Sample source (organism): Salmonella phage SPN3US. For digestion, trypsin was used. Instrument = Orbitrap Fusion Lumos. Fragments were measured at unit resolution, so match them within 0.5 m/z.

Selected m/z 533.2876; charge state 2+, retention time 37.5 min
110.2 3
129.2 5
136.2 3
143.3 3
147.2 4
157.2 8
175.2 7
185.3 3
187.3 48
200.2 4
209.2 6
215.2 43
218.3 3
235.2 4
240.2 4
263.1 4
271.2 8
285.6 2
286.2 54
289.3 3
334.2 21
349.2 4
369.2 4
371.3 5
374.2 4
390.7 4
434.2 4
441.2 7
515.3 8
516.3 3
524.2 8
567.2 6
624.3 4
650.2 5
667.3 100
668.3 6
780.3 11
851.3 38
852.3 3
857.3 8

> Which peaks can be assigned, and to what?
y5 = 667.3 | b3 = 286.2 | a2 = 187.3 | b2 = 215.2 | y7 = 851.3 | y5^2+ = 334.2 | y6 = 780.3 | y1-H2O = 157.2 | p-H2O^2+ = 524.2 | y1 = 175.2 | y3 = 441.2 | y5 isotope = 668.3 | y5-NH3 = 650.2 | a4 = 371.3 | y6^2+ = 390.7 | imm H = 110.2 | y7 isotope = 852.3

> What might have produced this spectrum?
#1 TLAIPEHER - confident

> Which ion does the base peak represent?
For m/z 667.3, the assignment is y5: the last 5 residues (PEHER), charge 1+.

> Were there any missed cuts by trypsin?
Zero.

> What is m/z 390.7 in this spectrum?
That peak, m/z 390.7, is y6^2+: the last 6 residues (IPEHER), charge 2+.